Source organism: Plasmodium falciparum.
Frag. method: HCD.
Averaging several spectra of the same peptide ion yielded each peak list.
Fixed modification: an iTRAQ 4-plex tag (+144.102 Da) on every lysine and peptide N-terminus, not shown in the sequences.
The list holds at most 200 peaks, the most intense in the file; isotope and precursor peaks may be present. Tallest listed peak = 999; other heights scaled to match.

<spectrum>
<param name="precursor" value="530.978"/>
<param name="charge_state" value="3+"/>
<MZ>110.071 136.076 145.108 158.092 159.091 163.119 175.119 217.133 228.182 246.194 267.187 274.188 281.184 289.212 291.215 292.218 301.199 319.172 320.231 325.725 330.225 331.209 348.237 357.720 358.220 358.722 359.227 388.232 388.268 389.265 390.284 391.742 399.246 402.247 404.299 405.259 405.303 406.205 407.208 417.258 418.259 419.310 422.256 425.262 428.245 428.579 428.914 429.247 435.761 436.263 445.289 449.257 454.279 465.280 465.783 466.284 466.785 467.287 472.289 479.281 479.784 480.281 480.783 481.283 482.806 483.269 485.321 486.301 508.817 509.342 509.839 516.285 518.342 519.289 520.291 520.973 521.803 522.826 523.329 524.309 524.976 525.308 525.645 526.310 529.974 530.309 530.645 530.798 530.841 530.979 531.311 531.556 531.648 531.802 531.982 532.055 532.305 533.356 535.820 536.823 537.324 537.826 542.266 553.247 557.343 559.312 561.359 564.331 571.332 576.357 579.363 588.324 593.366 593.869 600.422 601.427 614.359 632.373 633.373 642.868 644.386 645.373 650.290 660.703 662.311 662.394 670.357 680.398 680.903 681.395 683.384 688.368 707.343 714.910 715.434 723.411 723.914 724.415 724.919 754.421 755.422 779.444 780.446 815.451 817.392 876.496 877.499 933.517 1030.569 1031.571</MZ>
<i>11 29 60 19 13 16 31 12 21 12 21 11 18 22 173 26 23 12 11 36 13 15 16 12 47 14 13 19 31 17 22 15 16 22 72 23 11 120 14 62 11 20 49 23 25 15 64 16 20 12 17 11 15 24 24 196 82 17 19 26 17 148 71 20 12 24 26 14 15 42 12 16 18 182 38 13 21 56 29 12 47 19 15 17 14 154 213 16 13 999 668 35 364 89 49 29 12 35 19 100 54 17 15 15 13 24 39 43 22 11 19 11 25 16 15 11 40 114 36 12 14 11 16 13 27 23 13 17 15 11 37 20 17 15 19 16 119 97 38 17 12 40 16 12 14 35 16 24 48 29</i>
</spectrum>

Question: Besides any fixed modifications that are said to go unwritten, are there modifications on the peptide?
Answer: Nope.

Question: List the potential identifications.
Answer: SGKPGPFLLSGSR (confidence 0.99)

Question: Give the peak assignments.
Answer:
175.119: y1
319.172: y3
406.205: y4
519.289: y5
632.373: y6
779.444: y7
876.496: y8
933.517: y9
1030.569: y10
680.398: y12^2
561.359: b3
281.184: b3^2
715.434: b5
358.220: b5^2
480.281: b7^2
536.823: b8^2
593.366: b9^2
158.092: y1-17
614.359: y6-18
524.976: prec-18^3
530.979: prec^3
145.108: whole tag
358.722: b5^2 M+1
359.227: b5^2 M+2
407.208: y4 M+1
480.783: b7^2 M+1
481.283: b7^2 M+2
520.291: y5 M+1
525.308: prec-18^3 M+1
525.645: prec-18^3 M+2
531.311: prec^3 M+1
531.648: prec^3 M+2
531.982: prec^3 M+3
537.324: b8^2 M+1
537.826: b8^2 M+2
593.869: b9^2 M+1
633.373: y6 M+1
680.903: y12^2 M+1
681.395: y12^2 M+2
780.446: y7 M+1
877.499: y8 M+1
1031.571: y10 M+1